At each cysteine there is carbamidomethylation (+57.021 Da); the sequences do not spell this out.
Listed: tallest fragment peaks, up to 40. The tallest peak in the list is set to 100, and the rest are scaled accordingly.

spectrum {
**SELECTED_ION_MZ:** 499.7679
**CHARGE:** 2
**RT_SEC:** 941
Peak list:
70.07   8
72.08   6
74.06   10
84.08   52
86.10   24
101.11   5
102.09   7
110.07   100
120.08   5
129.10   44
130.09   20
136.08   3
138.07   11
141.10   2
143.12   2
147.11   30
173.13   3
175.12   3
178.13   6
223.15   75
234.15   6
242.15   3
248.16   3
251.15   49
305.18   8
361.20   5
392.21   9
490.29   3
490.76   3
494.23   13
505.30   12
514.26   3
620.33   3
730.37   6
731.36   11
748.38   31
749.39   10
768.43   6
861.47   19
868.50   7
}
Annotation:
ion	m/z
imm. H	110.07
a2+	223.15
b2+	251.15
y1-H2O+	129.10
y7+	748.38
y1+	147.11
imm. L/I	86.10
y1-NH3+	130.09
y8+	861.47
b4+	494.23
y5+	505.30
y7-NH3+	731.36
imm. T	74.06
y4+	392.21
y3+	305.18
y7-H2O+	730.37
b3-H2O+	361.20
imm. K	101.11
y2+	248.16
p-H2O++	490.76
y6+	620.33
int(IQ)	242.15
Shortlist:
  HIQDISGTK: 0.99
Mass error: +2.0 ppm | Backbone bonds with an ion: 8 of 8 | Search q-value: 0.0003 | Observed mass: 997.521 Da | Order not fixed by the main ion series: none

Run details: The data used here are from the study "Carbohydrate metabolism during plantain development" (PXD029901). Sample: Musa AAB Group. Fruit pulp proteomes of two plantain banana cultivars were followed from bunch emergence to maturity to study starch and sugar synthesis and breakdown. Five plants per cultivar were sampled repeatedly, one fruit per plant, at successive weeks after bunch emergence (6 to 12 weeks analysed by proteomics), combined with metabolite quantification and flux modelling. Proteins were subjected to digestion with trypsin. The spectra were recorded on Q Exactive.